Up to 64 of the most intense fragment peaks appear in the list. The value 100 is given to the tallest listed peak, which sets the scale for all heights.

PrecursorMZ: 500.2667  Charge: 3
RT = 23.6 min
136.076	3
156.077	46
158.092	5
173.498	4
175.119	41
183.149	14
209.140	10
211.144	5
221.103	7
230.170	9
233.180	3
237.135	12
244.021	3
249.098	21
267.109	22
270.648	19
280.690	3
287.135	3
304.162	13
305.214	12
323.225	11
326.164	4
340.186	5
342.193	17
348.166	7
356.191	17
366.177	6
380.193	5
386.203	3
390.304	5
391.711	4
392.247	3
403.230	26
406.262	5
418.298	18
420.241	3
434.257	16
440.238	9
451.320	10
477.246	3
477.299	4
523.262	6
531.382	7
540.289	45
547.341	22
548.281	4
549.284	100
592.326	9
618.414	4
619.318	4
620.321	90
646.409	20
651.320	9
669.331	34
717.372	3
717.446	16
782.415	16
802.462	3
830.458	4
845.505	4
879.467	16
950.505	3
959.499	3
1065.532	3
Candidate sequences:
#1 [TMTpro]-EDAPLEHVER, probability 99%
Chemical formula: C58[13C]7H104N16[15N]2O22 | Theoretical neutral mass: 1497.7748 Da | Precursor error: +2.3 ppm | Intensity explained: 71% | Bonds covered: 9 of 9 | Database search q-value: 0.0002 | Protein's organism: Rattus norvegicus | Precursor neutral mass: 1497.778 Da | Residues the ladder does not order: none
Identified fragments:
158.092 y1-NH3
175.119 y1
183.149 internal PL-CO
209.140 internal HV-CO
211.144 internal PL
237.135 internal HV
249.098 internal EH-H2O
267.109 internal EH
270.648 y4²⁺
287.135 y2-NH3
304.162 y2
305.214 whole tag
326.164 y5-H2O²⁺
340.186 internal PLE
348.166 internal EHV-H2O
366.177 internal EHV
380.193 internal LEH
386.203 y3-NH3
391.711 y6²⁺
403.230 y3
406.262 a1
434.257 b1
440.238 y7²⁺
477.246 internal PLEH
523.262 y4-NH3
540.289 y4
549.284 b2
592.326 a3
620.321 b3
651.320 y5-H2O
669.331 y5
717.372 b4
782.415 y6
802.462 a5
830.458 b5
879.467 y7
950.505 y8
959.499 b6
1065.532 y9

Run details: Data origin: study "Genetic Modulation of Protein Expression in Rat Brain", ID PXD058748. Taxonomy: Rattus norvegicus. The sample was digested using trypsin. Instrument: Orbitrap Fusion, HCD.